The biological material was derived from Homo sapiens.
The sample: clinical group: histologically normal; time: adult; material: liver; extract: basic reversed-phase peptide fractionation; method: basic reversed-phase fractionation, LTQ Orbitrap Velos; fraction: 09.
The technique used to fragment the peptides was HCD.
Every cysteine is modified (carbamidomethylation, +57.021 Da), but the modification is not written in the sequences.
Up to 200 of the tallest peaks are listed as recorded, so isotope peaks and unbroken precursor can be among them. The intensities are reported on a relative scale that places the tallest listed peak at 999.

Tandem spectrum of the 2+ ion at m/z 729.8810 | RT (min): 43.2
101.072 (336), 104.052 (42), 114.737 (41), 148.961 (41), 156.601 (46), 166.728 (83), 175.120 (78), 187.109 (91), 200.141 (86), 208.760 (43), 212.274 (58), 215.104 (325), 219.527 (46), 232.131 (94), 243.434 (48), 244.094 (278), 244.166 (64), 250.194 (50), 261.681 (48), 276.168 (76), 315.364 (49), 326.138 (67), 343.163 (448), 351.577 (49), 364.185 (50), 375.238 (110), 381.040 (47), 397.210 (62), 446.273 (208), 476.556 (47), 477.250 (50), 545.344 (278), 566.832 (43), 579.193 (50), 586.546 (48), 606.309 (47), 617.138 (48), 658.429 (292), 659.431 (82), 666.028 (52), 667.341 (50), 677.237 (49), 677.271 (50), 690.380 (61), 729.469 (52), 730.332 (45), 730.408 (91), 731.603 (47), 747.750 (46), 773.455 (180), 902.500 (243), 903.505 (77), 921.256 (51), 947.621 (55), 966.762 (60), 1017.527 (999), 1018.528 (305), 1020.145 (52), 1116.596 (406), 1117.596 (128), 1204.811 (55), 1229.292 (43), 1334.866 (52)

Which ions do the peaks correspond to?
1017.527 -> y9+ | 343.163 -> b3+ | 1116.596 -> y10+ | 101.072 -> immonium Q | 215.104 -> b2+ | 1018.528 -> y9+ M+1 | 658.429 -> y6+ | 545.344 -> y5+ | 244.094 -> int DQ | 902.500 -> y8+ | 446.273 -> y4+ | 773.455 -> y7+ | 1117.596 -> y10+ M+1 | 375.238 -> y3+ | 187.109 -> a2+ | 659.431 -> y6+ M+1 | 175.120 -> y1+ | 903.505 -> y8+ M+1 | 276.168 -> y2+ | 326.138 -> b3-NH3+

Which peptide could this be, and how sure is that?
{"VDQVDEDIVAVTR": "99%"}